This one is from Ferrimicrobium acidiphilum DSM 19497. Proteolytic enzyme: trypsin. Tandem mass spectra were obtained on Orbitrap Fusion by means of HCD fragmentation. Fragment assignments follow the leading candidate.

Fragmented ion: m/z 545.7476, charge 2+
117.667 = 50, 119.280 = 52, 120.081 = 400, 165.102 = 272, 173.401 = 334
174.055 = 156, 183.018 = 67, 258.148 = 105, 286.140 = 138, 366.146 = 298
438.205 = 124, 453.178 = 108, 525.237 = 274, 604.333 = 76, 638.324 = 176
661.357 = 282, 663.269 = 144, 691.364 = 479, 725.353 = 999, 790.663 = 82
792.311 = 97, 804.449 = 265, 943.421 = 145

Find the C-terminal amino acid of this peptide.
Lysine, symbol K.

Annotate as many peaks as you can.
438.21 → y4
525.24 → y5
638.32 → y6
725.35 → y7
943.42 → y8
366.15 → b2
453.18 → b3
661.36 → y7-CH4SO
258.15 → int(LSG)
120.08 → immonium F

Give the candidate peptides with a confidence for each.
- FW[Dioxidation]SLSGM[Oxidation]SK | 0.90